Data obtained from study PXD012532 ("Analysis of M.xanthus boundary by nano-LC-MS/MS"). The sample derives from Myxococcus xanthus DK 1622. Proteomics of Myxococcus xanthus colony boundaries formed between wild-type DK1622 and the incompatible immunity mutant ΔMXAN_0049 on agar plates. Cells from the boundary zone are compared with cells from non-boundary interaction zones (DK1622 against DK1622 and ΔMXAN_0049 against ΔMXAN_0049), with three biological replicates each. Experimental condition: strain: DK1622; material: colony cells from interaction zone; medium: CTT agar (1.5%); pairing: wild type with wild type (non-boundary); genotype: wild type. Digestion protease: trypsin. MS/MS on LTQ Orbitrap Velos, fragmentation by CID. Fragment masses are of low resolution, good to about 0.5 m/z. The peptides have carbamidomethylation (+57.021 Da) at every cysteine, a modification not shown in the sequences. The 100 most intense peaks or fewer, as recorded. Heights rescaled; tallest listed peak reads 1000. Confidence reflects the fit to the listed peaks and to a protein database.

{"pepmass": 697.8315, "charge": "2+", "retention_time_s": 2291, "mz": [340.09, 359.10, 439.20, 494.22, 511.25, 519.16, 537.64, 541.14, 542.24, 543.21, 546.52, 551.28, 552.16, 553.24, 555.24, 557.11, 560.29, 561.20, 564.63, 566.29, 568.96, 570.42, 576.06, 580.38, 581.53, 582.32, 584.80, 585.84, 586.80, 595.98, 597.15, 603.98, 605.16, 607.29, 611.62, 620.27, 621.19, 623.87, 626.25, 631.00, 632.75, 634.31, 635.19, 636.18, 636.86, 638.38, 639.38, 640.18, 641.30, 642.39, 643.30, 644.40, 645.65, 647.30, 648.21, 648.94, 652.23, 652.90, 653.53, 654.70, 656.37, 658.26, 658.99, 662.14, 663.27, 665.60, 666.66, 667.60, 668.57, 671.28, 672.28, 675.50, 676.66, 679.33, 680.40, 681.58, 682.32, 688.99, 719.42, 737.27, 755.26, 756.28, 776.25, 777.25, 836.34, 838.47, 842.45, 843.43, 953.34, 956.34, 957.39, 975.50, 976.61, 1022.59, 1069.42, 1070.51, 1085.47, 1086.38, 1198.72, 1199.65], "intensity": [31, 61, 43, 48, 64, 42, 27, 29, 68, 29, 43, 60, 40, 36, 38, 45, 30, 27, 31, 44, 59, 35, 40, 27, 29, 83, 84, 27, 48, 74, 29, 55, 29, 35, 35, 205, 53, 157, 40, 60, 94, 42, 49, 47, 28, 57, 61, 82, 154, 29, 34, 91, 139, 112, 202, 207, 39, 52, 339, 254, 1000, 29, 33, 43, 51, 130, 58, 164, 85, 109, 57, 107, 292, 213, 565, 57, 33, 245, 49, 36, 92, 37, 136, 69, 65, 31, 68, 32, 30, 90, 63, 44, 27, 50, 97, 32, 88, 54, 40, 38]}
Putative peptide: VPIENSPTHGSADA
ID confidence: 99%
Modified residues: none | Formula: C58H91N17O23 | Precursor mass error: +0.8 ppm | Neutral mass: 1393.648 Da | Residues the ladder does not order: P2-I3, G10-D13
Labelled peaks:
653.53  b13^2+
688.99  precursor-H2O^2+
648.21  y13^2+
755.26  y8
956.34  y10
1085.47  y11
640.18  b6 or y7-H2O
842.45  y9
1086.38  y11 13C
719.42  b7-H2O
557.11  y6
975.50  b9
439.20  b4
756.28  y8 13C
843.43  y9 13C
838.47  b8
658.26  y7
976.61  b9 13C